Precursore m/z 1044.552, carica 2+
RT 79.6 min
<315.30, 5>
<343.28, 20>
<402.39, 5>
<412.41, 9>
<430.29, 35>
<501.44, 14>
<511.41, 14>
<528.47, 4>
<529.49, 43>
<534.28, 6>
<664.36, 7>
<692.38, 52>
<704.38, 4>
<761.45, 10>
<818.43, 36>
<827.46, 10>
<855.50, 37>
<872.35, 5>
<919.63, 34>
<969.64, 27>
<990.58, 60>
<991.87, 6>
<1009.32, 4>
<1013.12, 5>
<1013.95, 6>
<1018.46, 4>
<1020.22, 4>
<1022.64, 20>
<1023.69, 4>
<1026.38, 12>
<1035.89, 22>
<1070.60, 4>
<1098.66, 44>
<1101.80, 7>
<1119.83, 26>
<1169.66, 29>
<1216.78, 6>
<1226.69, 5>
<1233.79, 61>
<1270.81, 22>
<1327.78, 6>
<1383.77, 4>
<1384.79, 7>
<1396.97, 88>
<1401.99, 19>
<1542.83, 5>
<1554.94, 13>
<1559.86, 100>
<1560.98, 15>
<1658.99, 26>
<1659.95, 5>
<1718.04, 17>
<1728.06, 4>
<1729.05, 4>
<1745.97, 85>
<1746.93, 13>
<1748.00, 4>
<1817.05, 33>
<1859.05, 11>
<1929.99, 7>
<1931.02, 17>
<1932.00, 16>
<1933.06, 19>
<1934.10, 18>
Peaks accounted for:
m/z 534.28: y4
m/z 704.38: y5 +K(ac)
m/z 761.45: y6 +G
m/z 818.43: y7 +G
m/z 919.63: y8 +T
m/z 990.58: y9 +A
m/z 1119.83: y10 +E
m/z 1233.79: y11 +N
m/z 1396.97: y12 +Y
m/z 1559.86: y13 +Y
m/z 1658.99: y14 +V
m/z 1745.97: y15 +S
m/z 343.28: b1 +(tmt)-I
m/z 430.29: b2 +S
m/z 529.49: b3 +V
m/z 692.38: b4 +Y
m/z 855.50: b5 +Y
m/z 969.64: b6 +N
m/z 1098.66: b7 +E
m/z 1169.66: b8 +A
m/z 1270.81: b9 +T
m/z 1327.78: b10 +G
m/z 1384.79: b11 +G
m/z 1554.94: b12 +K(ac)
m/z 1718.04: b13 +Y
m/z 1817.05: b14 +V
m/z 1101.80: y10-H2O
m/z 1216.78: y11-NH3
m/z 1542.83: y13-NH3
m/z 1728.06: y15-H2O
m/z 412.41: b2-H2O
m/z 511.41: b3-H2O
m/z 315.30: a1
m/z 402.39: a2
m/z 501.44: a3
m/z 827.46: a5
m/z 1070.60: a7
m/z 1035.89: precursor-H2O++
m/z 1560.98: y13 M+1
m/z 1659.95: y14 M+1
m/z 1746.93: y15 M+1
Putative peptide: (tmt)-ISVYYNEATGGK(ac)YVPR
How sure: near certain
Alternatives: n/a
Chemical formula: C93[13C]4H147N22[15N]O28
Calculated mass: 2087.0890 Da
Cleavages seen: 14 of 15
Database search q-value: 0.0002
Protein: Tubulin beta chain (TUBB, P07437)
Species: Homo sapiens
Order not shown by the fragments: P15-R16

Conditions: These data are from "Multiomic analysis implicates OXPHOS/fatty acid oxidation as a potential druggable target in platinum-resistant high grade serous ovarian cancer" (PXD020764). Sample organism: Homo sapiens. Cell lysates digested, acetyl-lysine peptides enriched with an antibody, TMT-10plex labelled with a pooled bridge channel, analysed by LC-MS/MS on an Orbitrap Fusion. Experimental condition: material: cells; health: high grade serous ovarian cancer; extract: acetyl-lysine peptide enrichment (acetylome); multiplexed conditions: cell line pairs (platinum-sensitive and resistant), carboplatin 8 h, 24 h or vehicle, plus bridge channel. Enzyme used for proteolysis: trypsin. Instrument = Orbitrap Fusion; fragmentation = CID. Fragments were measured at unit resolution, so match them within 0.5 m/z.